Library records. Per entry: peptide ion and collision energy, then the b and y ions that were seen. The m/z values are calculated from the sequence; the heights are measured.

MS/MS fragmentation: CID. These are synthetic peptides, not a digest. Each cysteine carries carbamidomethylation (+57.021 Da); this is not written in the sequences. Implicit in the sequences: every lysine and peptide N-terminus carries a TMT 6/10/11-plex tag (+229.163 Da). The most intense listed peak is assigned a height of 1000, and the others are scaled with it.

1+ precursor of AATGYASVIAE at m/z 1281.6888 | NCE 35
473.29 -- 40 = b3
530.31 -- 80 = b4
693.38 -- 220 = b5
764.41 -- 290 = b6
851.45 -- 480 = b7
950.51 -- 550 = b8
1063.60 -- 1000 = b9
1134.64 -- 610 = b10

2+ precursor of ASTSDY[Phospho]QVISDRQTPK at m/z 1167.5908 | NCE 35
376.28 -- 50 = y1
388.24 -- 20 = b2
473.33 -- 320 = y2
489.29 -- 50 = b3
574.38 -- 50 = y3
576.32 -- 50 = b4
587.34 -- 10 = y8^2+
691.35 -- 480 = b5
702.43 -- 40 = y4
816.88 -- 30 = b12^2+
822.42 -- 80 = y11^2+
858.54 -- 1000 = y5
879.93 -- 20 = y12^2+
931.43 -- 20 = b14^2+
934.38 -- 50 = b6
973.56 -- 110 = y6
979.96 -- 20 = b15^2+
1017.49 -- 40 = y15^2+
1060.59 -- 410 = y7
1062.43 -- 180 = b7
1173.68 -- 60 = y8
1272.75 -- 70 = y9
1274.59 -- 270 = b9
1361.62 -- 40 = b10
1400.81 -- 30 = y10
1476.65 -- 520 = b11
1632.75 -- 40 = b12
1643.84 -- 220 = y11
1758.86 -- 10 = y12
1760.81 -- 30 = b13
1845.89 -- 70 = y13
1861.85 -- 40 = b14

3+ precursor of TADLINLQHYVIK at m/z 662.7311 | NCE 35
331.22 -- 20 = b1
376.28 -- 410 = y1
444.78 -- 360 = y5^2+
489.36 -- 660 = y2
508.81 -- 20 = y6^2+
517.28 -- 240 = b3
565.35 -- 40 = y7^2+
588.43 -- 1000 = y3
618.35 -- 830 = b9^2+
622.37 -- 100 = y8^2+
630.37 -- 250 = b4
699.88 -- 700 = b10^2+
735.46 -- 360 = y10^2+
743.45 -- 200 = b5
749.42 -- 660 = b11^2+
751.49 -- 880 = y4
805.96 -- 220 = b12^2+
828.49 -- 20 = y12^2+
857.49 -- 330 = b6
888.55 -- 330 = y5
970.58 -- 190 = b7
1016.61 -- 30 = y6
1098.64 -- 480 = b8